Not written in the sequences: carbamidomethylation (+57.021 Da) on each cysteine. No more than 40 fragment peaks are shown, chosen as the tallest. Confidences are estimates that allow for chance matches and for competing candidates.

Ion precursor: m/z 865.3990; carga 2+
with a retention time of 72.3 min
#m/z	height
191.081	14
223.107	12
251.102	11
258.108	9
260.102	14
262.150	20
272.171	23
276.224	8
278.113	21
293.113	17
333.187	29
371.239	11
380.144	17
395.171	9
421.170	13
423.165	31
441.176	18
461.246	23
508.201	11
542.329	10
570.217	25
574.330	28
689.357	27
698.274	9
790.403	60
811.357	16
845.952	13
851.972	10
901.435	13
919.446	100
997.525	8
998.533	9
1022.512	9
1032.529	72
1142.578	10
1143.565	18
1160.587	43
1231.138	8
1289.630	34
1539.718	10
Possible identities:
1. [Carbamyl]-FSYEQLETDLQASR, 0.99
Elemental formula: C74H112N20O28
Precursor error: -7.0 ppm
Matched intensity: 86%
Cleavages seen: 12 of 13
Protein's organism: Homo sapiens
Precursor neutral mass: 1728.783 Da
Peak annotations: y2 at 262.150 | y3 at 333.187 | y4 at 461.246 | y5 at 574.330 | y6 at 689.357 | y7 at 790.403 | y8 at 919.446 | y9 at 1032.529 | y10 at 1160.587 | y11 at 1289.630 | y13 at 1539.718 | b1 at 191.081 | b2 at 278.113 | b3 at 441.176 | b4 at 570.217 | b5 at 698.274 | b6 at 811.357 | y8-H2O at 901.435 | y10-H2O at 1142.578 | y10-NH3 at 1143.565 | b2-H2O at 260.102 | b3-H2O at 423.165 | internal SY-CO at 223.107 | internal SY at 251.102 | internal EQ at 258.108 | internal YE at 293.113 | internal SYE at 380.144 | internal YEQ at 421.170 | internal SYEQ at 508.201

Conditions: The sample under study is from Homo sapiens. Experimental condition: strain: BT-474; material: cultured breast cancer cells; extract: full proteome, hydrophilic strong anion exchange fractionation; fraction: 19. Digestion: trypsin. Fragmentation type: HCD.